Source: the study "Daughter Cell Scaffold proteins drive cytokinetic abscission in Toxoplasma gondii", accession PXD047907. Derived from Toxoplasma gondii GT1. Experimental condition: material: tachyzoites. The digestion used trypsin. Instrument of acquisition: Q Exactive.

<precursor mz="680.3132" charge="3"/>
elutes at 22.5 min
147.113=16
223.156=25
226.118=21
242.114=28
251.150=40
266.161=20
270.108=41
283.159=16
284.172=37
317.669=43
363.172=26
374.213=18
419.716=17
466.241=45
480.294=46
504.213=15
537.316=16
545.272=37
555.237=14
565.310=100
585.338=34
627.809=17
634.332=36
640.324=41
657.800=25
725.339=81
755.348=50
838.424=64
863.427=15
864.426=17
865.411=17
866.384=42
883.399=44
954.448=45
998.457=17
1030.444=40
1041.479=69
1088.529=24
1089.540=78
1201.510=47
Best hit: HLSQVC[+57.0215]LC[+57.0215]SAQDC[+57.0215]PVHK (prob. 99%)
Modifications: carbamidomethylation on C6, carbamidomethylation on C8 and carbamidomethylation on C13
Precursor mass error: -0.3 ppm
Cleavages seen: 12 of 16
Protein's organism: Toxoplasma gondii
Neutral mass: 2037.918 Da
Residues the ladder does not order: H1-L2, S3-Q4, A10-Q11, P14-V15
Peak labels: 147.113 y1, 223.156 a2, 251.150 b2, 266.161 y2-H2O, 283.159 b5++, 284.172 y2, 363.172 b6++, 419.716 b7++, 466.241 b4, 480.294 y4, 537.316 a5, 565.310 b5, 640.324 y5, 657.800 y11++, 725.339 b6, 755.348 y6, 838.424 b7, 866.384 y7-NH3, 954.448 y8, 998.457 b8, 1041.479 y9, 1201.510 y10